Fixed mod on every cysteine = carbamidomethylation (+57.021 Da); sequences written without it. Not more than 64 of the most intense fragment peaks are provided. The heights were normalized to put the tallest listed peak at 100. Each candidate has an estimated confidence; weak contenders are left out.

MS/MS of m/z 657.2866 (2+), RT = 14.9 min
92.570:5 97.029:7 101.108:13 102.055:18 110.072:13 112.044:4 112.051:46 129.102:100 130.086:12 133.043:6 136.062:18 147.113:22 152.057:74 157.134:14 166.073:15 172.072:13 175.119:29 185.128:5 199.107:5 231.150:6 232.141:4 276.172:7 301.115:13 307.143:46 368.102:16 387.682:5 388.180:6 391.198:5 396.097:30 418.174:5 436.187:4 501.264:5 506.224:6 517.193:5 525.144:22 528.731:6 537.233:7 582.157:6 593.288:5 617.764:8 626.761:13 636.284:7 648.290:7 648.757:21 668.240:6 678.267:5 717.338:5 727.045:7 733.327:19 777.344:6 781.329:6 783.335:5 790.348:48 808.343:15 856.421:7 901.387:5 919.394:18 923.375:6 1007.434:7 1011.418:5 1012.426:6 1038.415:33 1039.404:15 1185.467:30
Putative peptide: KFDDGDVTECK [very strong]
Modifications: only the fixed ones; Elemental formula: C54H84N14O22S; Mass error: -1.4 ppm; Cleavages seen: 9 of 10; Neutral mass: 1312.559 Da
Peak labels: 101.108 [a1]; 102.055 [imm(E)]; 129.102 [y1-H2O]; 130.086 [y1-NH3]; 133.043 [imm(C(cam))]; 147.113 [y1]; 276.172 [b2]; 307.143 [y2]; 391.198 [b3]; 418.174 [y3-H2O]; 436.187 [y3]; 506.224 [b4]; 537.233 [y4]; 648.290 [precursor-H2O²⁺]; 678.267 [b6]; 733.327 [y6-H2O]; 777.344 [b7]; 790.348 [y7-H2O]; 808.343 [y7]; 923.375 [y8]; 1007.434 [b9]; 1038.415 [y9]; 1185.467 [y10]

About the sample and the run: Sample from Homo sapiens. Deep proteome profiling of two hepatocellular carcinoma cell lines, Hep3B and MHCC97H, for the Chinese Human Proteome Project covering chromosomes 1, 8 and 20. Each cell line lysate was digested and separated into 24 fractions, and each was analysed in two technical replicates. Sample conditions: run type: fraction series; strain: Hep3B; material: cells; health: hepatocellular carcinoma; method: Q Exactive, data-dependent LC-MS/MS; fraction: fraction 14. The method of fragmentation was HCD.